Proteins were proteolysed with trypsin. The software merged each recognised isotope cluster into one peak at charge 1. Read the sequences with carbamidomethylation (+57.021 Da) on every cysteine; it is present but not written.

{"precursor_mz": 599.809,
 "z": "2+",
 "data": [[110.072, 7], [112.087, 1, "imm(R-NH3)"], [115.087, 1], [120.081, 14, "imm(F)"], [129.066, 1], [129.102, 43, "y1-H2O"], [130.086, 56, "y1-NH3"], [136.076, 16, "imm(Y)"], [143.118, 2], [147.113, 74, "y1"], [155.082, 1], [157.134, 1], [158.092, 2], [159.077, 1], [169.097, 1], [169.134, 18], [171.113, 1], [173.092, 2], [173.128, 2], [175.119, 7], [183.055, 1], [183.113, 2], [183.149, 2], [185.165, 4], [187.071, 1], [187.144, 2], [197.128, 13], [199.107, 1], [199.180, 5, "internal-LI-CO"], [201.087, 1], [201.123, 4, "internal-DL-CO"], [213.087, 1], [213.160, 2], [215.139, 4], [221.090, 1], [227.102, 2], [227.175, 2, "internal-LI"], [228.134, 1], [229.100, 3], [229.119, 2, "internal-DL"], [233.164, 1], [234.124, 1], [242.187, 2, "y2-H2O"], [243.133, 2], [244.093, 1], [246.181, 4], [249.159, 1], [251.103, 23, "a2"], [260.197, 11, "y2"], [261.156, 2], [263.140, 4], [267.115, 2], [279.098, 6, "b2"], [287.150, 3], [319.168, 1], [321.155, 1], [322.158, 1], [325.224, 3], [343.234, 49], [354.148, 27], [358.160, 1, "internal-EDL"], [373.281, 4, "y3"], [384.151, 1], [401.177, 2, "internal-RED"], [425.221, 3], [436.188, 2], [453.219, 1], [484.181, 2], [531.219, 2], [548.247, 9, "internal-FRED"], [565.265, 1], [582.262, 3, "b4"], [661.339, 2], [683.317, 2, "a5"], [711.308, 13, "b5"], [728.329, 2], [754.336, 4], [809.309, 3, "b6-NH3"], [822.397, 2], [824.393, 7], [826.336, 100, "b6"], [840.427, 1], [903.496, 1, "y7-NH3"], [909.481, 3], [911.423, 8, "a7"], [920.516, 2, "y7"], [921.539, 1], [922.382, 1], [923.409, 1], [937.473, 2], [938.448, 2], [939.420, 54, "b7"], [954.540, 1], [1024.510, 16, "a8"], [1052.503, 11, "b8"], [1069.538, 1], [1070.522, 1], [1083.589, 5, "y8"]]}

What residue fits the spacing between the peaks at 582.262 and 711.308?
Gap 129.046: glutamate (E), residue mass 129.043.

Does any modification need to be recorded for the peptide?
None to report.

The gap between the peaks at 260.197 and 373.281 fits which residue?
Gap of 113.084 observed, consistent with residue mass 113.084 for leucine or isoleucine (L/I).

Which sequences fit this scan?
DYFREDLIK
Estimated confidence: 99%
Other contenders: none

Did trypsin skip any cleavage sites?
The enzyme failed to cut after R4, giving a count of 1.